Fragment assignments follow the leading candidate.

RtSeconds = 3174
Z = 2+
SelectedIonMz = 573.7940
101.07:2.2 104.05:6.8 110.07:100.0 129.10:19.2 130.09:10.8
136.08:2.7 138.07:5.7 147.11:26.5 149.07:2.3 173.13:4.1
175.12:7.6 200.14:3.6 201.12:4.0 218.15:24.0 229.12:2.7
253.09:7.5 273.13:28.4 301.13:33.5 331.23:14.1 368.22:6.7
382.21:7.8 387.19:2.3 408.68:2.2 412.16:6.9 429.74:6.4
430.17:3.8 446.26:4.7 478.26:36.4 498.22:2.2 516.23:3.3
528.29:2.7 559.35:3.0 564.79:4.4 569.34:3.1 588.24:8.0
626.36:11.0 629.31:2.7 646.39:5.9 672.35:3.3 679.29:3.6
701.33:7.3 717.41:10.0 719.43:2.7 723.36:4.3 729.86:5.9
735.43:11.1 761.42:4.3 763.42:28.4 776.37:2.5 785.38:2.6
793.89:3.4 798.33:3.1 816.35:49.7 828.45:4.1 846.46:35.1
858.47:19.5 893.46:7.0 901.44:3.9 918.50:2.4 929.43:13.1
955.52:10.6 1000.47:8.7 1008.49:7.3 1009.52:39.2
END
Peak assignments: {"147.11": "y(1)", "218.15": "y(2)", "331.23": "y(3)", "446.26": "y(4)", "559.35": "y(5)", "717.41": "y(7)", "846.46": "y(8)", "1009.52": "y(9)", "301.13": "b(2)", "430.17": "b(3)", "588.24": "b(5)", "701.33": "b(6)", "816.35": "b(7)", "408.68": "b(7)^2+", "929.43": "b(8)", "1000.47": "b(9)", "129.10": "y(1)-H2O", "130.09": "y(1)-NH3", "200.14": "y(2)-H2O", "201.12": "y(2)-NH3", "828.45": "y(8)-H2O", "412.16": "b(3)-H2O", "798.33": "b(7)-H2O", "273.13": "a(2)", "901.44": "a(8)", "564.79": "precursor-H2O^2+", "229.12": "internal-LD", "387.19": "internal-SALD", "110.07": "immonium H", "136.08": "immonium Y"}
Shortlist: {"HYESALDIAK": "99%"}
Precursor mass error: +1.5 ppm; Cleavages seen: 8 of 9; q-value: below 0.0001; Observed mass: 1145.573 Da; Order not fixed by the main ion series: S4-A5
Likely interfering peptide: RLVAEGHPPDSVITAR [z=3] - y(1) 175.12, b(5) 569.34, b(6) 626.36, y(6) 646.39, y(7) 761.42, b(7) 763.42, y(8) 858.47, y(9) 955.52

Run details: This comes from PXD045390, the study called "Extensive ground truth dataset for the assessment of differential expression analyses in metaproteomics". Digestion of the proteins employed trypsin. The instrument was Orbitrap Exploris 480, and the fragmentation method was HCD.